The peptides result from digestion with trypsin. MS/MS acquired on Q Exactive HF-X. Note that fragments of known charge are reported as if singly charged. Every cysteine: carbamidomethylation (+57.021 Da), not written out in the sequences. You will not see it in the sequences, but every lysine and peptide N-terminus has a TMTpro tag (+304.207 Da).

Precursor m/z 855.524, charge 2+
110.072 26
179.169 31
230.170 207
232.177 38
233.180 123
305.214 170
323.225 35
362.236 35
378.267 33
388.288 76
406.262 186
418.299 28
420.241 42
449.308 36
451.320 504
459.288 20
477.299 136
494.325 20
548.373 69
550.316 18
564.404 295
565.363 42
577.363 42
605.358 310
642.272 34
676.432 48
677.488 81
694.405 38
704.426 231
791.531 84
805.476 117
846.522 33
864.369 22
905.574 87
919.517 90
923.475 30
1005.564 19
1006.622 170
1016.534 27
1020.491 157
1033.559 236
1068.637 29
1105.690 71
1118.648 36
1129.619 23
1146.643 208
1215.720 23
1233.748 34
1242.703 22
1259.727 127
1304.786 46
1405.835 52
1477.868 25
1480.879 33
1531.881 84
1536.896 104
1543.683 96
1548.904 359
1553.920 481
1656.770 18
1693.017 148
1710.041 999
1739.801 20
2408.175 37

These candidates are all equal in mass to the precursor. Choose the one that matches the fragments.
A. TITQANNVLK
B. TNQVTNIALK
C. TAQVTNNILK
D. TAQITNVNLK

Select C (TAQVTNNILK).

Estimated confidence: 99%
Fragment matches: whole tag = 305.214, a1 = 378.267, b1 = 406.262, a2 = 449.308, y1 = 451.320, b2-H2O = 459.288, b2 = 477.299, y2 = 564.404, a3 = 577.363, b3 = 605.358, a4 = 676.432, y3 = 677.488, b4 = 704.426, y4 = 791.531, b5 = 805.476, p-H2O++ = 846.522, y5 = 905.574, b6 = 919.517, a7 = 1005.564, y6 = 1006.622, b7-NH3 = 1016.534, b7 = 1033.559, y7 = 1105.690, a8 = 1118.648, b8-NH3 = 1129.619, b8 = 1146.643, y8 = 1233.748, b9-NH3 = 1242.703, b9 = 1259.727, y9 = 1304.786, p = 1710.041